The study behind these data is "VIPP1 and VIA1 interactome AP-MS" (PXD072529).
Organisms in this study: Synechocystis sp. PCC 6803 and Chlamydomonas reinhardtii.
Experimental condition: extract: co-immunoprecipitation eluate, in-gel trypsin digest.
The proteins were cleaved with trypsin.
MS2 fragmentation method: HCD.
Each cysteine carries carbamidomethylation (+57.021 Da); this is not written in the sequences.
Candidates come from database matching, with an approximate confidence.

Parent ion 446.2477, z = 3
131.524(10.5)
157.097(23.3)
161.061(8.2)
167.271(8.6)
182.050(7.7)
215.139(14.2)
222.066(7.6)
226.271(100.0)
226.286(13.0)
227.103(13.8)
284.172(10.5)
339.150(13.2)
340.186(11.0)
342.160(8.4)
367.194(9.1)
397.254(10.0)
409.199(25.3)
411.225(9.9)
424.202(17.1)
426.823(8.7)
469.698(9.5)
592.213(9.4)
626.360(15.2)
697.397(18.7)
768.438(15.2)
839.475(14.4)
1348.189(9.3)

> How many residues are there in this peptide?
Peptide length = 13 residues.

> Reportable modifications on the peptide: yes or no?
No reportable modification.

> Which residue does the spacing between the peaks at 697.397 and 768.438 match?
The distance between the peaks is 71.041, which fits the residue mass of alanine (A), 71.037.

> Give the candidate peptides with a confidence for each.
SPELAAAATQLHK
Match confidence: 90%

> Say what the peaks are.
157.097 (a2), 284.172 (y2), 340.186 (int PEL), 397.254 (y3), 411.225 (int PELA), 626.360 (y5), 697.397 (y6), 768.438 (y7), 839.475 (y8)

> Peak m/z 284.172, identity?
What appears at m/z 284.172 is y2, namely the last 2 residues (HK), charge 1+.

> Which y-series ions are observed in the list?
y2, y3, y5, y6, y7 and y8.

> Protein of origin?
RRM domain-containing protein (CHLRE_07g352650v5, A0A2K3DLE6, Chlamydomonas reinhardtii), residues 304 to 316.